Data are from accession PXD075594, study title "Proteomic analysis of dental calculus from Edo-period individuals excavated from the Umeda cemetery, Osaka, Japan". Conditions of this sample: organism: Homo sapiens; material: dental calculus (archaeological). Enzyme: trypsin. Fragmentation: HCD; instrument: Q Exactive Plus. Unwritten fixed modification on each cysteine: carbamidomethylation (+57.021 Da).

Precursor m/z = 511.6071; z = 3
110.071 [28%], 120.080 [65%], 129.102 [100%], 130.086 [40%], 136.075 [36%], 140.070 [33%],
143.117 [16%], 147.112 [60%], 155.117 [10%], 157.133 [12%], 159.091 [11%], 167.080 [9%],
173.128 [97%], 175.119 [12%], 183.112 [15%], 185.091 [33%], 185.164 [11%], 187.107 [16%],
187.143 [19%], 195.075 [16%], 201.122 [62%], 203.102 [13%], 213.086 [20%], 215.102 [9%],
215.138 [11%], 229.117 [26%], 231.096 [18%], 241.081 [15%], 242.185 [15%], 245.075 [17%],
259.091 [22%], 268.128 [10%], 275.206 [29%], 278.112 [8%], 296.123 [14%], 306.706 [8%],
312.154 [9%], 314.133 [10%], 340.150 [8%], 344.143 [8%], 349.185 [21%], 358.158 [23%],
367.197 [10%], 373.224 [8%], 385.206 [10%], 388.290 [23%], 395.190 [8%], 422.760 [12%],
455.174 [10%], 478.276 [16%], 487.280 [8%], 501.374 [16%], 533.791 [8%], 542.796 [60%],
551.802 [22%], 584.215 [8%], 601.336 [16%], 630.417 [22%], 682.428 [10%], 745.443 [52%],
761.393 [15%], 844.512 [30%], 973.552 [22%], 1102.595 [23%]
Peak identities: 129.102 = y1-H2O; 130.086 = y1-NH3; 147.112 = y1; 203.102 = a2; 213.086 = b2-H2O; 231.096 = b2; 275.206 = y2; 306.706 = y5-H2O++; 314.133 = b3-H2O; 340.150 = int. VEE-H2O; 344.143 = int. EVN[+0.9840]; 358.158 = int. VEE; 373.224 = y6++; 388.290 = y3; 422.760 = y7++; 478.276 = y8-H2O++; 487.280 = y8++; 501.374 = y4; 542.796 = y9-H2O++; 551.802 = y9++; 601.336 = y10++; 630.417 = y5; 745.443 = y6; 844.512 = y7; 973.552 = y8; 1102.595 = y9
Peptide matches: {"ETTVEEVN[+0.9840]EILKK": "99%"}
Modifications: deamidation on N8
Chemical formula: C66H113N15O26
Calculated monoisotopic mass: 1531.7981 Da
Share of listed intensity explained: 47%
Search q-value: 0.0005
Measured neutral mass: 1531.799 Da
Stretches of unproven order: E1-T2